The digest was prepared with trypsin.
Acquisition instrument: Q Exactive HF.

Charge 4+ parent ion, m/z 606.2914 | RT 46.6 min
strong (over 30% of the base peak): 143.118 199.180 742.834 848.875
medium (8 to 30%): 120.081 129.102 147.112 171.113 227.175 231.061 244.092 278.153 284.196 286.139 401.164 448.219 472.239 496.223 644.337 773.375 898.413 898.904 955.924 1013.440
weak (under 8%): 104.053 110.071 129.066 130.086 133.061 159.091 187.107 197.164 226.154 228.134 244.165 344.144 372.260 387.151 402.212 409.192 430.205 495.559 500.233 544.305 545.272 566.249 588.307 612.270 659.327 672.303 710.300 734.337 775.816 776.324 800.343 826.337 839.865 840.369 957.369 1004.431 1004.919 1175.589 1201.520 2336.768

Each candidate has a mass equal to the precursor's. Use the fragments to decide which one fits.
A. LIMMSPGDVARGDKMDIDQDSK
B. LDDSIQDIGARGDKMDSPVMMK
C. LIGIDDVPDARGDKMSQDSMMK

C, i.e. LIGIDDVPDARGDKMSQDSMMK.

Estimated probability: 99%
Peaks accounted for:
104.053,imm. M
129.102,y1-H2O
130.086,y1-NH3
143.118,int IG-CO
147.112,y1
171.113,int IG
199.180,a2
227.175,b2
231.061,int DD
244.092,int QD
278.153,y2
284.196,b3
286.139,int GID
344.144,int IDD
401.164,int GIDD
409.192,y3
495.559,y13³⁺
496.223,y4
566.249,y15³⁺
612.270,int PDARGD
742.834,y13²⁺
800.343,y14²⁺
826.337,y7
839.865,y15-H2O²⁺
840.369,y15-NH3²⁺
848.875,y15²⁺
898.413,y16²⁺
955.924,y17²⁺
957.369,y8
1004.431,y18-H2O²⁺
1004.919,y18-NH3²⁺
1013.440,y18²⁺